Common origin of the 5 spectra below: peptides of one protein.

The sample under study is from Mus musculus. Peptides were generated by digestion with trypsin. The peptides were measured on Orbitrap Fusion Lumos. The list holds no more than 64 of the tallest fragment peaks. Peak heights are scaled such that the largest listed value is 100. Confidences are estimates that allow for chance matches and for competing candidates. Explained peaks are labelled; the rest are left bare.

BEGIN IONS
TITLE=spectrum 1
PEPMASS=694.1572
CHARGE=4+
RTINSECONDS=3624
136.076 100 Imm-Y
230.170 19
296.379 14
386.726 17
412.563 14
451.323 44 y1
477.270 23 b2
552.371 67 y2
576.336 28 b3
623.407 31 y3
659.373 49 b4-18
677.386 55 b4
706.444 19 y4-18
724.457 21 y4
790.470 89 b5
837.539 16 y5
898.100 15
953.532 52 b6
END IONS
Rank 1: [+304.2071]-DGVTLYLLQSVDQSLLTATK[+304.2071] - almost certain

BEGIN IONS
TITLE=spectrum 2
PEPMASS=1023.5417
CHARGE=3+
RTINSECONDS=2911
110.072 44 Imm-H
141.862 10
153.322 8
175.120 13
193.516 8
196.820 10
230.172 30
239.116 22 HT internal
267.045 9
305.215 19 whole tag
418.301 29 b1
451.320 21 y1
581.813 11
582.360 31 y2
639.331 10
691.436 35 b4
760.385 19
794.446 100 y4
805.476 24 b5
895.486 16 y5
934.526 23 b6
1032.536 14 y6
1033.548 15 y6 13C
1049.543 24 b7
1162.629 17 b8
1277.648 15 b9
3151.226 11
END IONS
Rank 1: [+304.2071]-LSSVNEDLDNQLQYLHTPDMK[+304.2071] - almost certain

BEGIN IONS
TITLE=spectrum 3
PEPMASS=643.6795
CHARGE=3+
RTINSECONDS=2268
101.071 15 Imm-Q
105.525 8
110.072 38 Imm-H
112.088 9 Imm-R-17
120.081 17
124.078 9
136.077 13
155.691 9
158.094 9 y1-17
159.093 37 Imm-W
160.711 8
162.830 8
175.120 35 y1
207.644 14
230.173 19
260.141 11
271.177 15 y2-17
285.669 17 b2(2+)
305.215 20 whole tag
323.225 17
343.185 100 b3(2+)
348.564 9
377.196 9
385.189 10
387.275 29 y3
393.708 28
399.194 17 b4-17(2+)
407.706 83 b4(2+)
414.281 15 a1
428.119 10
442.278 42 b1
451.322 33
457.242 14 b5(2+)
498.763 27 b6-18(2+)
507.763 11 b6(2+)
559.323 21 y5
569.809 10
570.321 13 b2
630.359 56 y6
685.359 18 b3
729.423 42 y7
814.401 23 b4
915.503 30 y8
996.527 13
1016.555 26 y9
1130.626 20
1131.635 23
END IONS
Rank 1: [+304.2071]-HQDEVTWVAGDVIR - almost certain

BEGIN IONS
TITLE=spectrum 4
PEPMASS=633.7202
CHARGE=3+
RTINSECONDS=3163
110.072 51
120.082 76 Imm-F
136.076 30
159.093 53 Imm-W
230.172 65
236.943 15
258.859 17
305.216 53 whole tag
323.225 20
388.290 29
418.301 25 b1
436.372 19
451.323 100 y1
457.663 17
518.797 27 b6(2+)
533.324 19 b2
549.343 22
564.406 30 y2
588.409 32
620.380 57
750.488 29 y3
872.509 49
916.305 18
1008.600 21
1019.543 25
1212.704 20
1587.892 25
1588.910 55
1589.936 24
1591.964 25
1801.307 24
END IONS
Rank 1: [+304.2071]-IDREFALWLK[+304.2071] - almost certain

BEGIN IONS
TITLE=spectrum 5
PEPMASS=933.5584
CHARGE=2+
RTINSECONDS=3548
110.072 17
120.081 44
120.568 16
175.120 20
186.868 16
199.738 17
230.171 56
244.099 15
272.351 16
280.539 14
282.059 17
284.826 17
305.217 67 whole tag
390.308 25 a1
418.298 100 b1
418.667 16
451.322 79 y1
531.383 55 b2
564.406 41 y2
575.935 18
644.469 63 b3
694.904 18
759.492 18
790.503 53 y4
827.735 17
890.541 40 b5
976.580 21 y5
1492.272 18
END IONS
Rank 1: [+304.2071]-LLLMDWPELK[+304.2071] - almost certain

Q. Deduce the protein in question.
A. Structural maintenance of chromosomes flexible hinge domain-containing protein 1 (Smchd1, Q6P5D8).